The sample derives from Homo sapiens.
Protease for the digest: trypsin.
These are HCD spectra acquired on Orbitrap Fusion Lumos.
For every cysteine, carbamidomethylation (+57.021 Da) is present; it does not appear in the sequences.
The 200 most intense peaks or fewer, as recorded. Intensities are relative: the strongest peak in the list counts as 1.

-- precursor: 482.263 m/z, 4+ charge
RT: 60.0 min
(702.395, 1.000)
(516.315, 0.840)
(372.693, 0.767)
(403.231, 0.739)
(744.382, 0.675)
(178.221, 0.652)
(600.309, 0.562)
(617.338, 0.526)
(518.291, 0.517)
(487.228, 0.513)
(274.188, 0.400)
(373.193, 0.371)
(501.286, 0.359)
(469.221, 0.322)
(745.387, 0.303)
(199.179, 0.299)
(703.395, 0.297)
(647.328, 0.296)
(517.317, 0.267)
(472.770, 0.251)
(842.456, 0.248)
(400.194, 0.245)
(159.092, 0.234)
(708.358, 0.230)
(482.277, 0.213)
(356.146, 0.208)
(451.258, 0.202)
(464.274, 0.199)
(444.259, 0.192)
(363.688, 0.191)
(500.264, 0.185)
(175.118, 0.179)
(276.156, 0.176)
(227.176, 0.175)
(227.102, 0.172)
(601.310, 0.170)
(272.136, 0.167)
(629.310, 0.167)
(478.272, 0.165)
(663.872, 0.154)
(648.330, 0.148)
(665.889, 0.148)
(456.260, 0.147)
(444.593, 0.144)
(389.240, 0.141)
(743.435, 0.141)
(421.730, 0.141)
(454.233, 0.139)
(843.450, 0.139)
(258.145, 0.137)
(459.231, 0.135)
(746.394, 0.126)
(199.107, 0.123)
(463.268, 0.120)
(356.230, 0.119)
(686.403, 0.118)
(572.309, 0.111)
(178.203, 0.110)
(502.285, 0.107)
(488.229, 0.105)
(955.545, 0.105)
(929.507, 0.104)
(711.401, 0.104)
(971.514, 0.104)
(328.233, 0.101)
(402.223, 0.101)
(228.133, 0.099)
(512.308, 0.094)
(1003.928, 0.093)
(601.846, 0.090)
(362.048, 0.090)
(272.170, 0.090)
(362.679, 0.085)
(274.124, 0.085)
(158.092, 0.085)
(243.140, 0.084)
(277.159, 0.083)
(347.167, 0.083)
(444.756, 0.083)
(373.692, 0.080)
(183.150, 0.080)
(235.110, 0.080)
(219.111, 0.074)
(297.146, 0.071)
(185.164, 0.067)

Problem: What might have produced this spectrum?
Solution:
#1 RDQSLK(+114.04)ILNPEEIEK (0.99)

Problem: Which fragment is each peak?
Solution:
372.693,y(6)++
744.382,y(6)
600.309,b(5)
518.291,y(4)
487.228,b(4)
373.193,y(6)++ isotope
469.221,b(4)-H2O
745.387,y(6) isotope
647.328,y(5)
842.456,b(6)
400.194,b(3)
356.146,internal PEE
363.688,y(6)-H2O++
500.264,y(4)-H2O
276.156,y(2)
601.310,b(5) isotope
272.136,b(2)
629.310,y(5)-H2O
478.272,b(7)++
663.872,y(10)++
648.330,y(5) isotope
389.240,y(3)
421.730,b(6)++
454.233,internal LNPE
258.145,y(2)-H2O
459.231,a(4)
746.394,y(6) 2nd isotope
488.229,b(4) isotope
955.545,b(7)
711.401,y(11)-H2O++
971.514,y(8)
373.692,y(6)++ 2nd isotope
235.110,b(4)-H2O++

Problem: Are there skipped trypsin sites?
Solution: 1 in total, after R1.

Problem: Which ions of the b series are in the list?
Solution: b2, b3, b4, b5, b6 and b7.

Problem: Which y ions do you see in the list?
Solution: y2, y3, y4, y5, y6, y8 and y10.